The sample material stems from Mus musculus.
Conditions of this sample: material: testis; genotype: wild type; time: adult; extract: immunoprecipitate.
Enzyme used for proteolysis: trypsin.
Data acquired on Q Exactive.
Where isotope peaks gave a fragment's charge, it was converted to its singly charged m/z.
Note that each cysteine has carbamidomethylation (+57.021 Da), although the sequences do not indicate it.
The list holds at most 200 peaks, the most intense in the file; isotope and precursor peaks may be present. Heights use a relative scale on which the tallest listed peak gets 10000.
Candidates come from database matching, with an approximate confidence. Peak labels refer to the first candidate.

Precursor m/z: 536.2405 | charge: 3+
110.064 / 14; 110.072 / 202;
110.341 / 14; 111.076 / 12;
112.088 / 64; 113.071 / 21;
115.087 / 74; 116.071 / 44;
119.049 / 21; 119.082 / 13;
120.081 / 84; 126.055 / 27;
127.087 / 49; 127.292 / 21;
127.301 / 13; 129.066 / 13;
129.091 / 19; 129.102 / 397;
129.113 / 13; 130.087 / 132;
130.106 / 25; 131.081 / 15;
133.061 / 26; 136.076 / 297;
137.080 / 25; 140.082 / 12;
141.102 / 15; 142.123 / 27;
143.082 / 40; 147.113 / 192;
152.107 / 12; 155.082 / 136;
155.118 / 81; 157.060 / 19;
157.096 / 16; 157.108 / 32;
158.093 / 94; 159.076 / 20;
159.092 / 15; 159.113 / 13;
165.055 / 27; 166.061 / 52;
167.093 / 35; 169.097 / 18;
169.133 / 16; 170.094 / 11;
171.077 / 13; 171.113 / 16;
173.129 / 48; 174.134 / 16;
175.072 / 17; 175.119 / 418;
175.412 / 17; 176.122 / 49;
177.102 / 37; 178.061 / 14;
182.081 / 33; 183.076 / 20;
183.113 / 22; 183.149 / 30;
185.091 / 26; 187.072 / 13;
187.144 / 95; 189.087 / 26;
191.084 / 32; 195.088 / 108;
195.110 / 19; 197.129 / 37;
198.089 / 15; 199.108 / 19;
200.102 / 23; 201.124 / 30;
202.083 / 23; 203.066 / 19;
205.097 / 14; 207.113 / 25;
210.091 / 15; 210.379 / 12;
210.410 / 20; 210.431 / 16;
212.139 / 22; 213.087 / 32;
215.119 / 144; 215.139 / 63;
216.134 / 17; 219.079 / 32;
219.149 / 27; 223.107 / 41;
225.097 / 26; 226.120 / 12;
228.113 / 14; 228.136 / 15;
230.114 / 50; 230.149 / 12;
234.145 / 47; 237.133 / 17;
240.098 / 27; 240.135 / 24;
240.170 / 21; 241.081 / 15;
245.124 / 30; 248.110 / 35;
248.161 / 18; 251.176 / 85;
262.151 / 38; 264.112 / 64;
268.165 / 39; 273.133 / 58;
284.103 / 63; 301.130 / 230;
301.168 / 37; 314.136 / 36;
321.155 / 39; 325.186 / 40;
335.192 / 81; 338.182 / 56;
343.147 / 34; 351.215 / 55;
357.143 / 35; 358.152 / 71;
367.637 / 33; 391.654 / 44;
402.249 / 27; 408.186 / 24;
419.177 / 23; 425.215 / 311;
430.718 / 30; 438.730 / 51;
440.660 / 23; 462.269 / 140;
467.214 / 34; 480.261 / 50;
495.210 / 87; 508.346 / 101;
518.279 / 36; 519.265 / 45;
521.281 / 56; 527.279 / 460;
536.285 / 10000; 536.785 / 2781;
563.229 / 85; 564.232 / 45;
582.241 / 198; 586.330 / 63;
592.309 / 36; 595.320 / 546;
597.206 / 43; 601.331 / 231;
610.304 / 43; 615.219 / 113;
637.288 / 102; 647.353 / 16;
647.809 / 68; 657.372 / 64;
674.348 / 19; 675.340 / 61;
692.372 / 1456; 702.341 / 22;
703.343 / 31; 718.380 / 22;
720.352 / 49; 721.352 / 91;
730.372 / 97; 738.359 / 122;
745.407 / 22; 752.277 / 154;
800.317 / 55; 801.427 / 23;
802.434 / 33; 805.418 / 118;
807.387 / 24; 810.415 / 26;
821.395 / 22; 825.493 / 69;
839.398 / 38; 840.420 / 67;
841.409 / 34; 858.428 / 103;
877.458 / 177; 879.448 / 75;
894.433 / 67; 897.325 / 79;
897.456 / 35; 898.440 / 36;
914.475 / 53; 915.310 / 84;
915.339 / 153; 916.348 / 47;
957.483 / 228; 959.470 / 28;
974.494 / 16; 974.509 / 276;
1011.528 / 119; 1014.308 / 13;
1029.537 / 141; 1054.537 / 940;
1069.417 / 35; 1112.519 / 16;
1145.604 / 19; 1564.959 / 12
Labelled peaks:
y1 +R 175.119
y2 +Y 338.182
y3 +S 425.215
y5 +GI 595.320
y6 +P 692.372
y8 +SD 894.433
b2 +YH 301.130
b3 +G 358.152
b4 +H 495.210
b4²⁺ 248.110
b5 +S 582.241
b6²⁺ +M 357.143
b7 +S 800.317
b8 +D 915.339
b10 +PG 1069.417
y1-H2O 157.108
y1-NH3 158.093
y2-NH3 321.155
y3-NH3 408.186
y6-NH3 675.340
b7-H2O²⁺ 391.654
b8-H2O 897.325
a2 273.133
a4 467.214
PGI internal 268.165
HGHS internal 419.177
imm. H 110.072
imm. R-NH3 112.088
imm. R 129.113
imm. Y 136.076
imm. H isotope 111.076
imm. Y isotope 137.080
y1 isotope 176.122
b8 isotope 916.348
Putative peptide: YHGHSMSDPGISYR (99%)
Modified residues: none | Molecular formula: C69H99N21O22S | Bond coverage: 12 of 13 | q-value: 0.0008 | Species: Mus musculus | Precursor neutral mass: 1605.700 Da